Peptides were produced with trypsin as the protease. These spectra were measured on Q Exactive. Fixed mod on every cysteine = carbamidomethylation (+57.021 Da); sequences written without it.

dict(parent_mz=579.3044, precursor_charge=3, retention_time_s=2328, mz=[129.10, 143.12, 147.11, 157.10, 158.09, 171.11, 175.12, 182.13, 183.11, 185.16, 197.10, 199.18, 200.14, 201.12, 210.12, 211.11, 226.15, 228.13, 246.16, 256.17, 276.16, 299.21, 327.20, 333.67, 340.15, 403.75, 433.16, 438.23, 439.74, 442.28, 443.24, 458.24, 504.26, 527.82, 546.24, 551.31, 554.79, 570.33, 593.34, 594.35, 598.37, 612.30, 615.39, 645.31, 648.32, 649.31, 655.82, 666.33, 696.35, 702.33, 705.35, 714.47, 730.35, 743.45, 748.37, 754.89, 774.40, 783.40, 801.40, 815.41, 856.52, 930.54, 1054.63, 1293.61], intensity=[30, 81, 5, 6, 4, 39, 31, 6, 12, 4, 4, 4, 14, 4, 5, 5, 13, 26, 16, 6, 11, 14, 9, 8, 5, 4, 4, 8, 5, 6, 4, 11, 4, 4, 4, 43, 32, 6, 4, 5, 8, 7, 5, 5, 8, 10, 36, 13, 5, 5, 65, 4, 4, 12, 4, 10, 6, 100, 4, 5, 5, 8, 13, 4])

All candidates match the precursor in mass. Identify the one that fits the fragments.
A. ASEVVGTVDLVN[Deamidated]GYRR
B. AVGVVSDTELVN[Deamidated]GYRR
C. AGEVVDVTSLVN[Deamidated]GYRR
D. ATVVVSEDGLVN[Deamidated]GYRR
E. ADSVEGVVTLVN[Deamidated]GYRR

B
A count of matched b and y ions gives 6 for A, 15 for B, 6 for C, 7 for D and 6 for E.

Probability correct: 99%
Annotated peaks: 175.12 -> y1; 551.31 -> y4; 276.16 -> y4^2; 666.33 -> y5; 333.67 -> y5^2; 439.74 -> y7^2; 554.79 -> y9^2; 612.30 -> y10^2; 655.82 -> y11^2; 705.35 -> y12^2; 754.89 -> y13^2; 783.40 -> y14^2; 171.11 -> b2; 228.13 -> b3; 327.20 -> b4; 158.09 -> y1-17; 649.31 -> y5-17; 748.37 -> y6-17; 1293.61 -> y11-17; 696.35 -> y12-18^2; 774.40 -> y14-18^2; 210.12 -> b3-18; 143.12 -> a2; 200.14 -> a3; 299.21 -> a4; 129.10 -> VG-28 internal; 157.10 -> VG internal; 256.17 -> VGV internal; 433.16 -> SDTE internal